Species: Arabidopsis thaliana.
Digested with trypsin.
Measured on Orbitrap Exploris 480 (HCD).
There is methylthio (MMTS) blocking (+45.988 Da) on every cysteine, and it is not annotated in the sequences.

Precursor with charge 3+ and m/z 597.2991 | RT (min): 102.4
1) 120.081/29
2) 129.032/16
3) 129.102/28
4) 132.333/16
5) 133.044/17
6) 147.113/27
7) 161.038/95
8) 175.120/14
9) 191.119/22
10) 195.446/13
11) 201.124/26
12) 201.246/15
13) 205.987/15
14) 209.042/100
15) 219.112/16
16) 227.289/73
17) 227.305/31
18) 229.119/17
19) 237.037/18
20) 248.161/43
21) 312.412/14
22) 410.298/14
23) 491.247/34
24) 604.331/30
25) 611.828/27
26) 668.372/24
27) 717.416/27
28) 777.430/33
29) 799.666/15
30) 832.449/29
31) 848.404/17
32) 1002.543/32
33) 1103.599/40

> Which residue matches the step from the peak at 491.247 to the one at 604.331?
They sit 113.084 apart, and that matches leucine or isoleucine (L/I) (residue mass 113.084).

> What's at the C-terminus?
Lysine, K.

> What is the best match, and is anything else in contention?
SCSLLHTAVDLINETK (confidence 99%)

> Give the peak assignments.
129.102 (y1-H2O); 147.113 (y1); 201.124 (internal-SL); 209.042 (a2); 229.119 (internal-DL); 237.037 (b2); 248.161 (y2); 491.247 (y4); 604.331 (y5); 611.828 (y11-H2O²⁺); 668.372 (y12-H2O²⁺); 717.416 (y6); 777.430 (y14²⁺); 832.449 (y7); 1002.543 (y9); 1103.599 (y10)

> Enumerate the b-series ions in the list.
b2.

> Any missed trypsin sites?
It has none.

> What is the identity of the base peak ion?
It is a2 at m/z 209.042: the first 2 residues (SC), charge 1+, minus CO.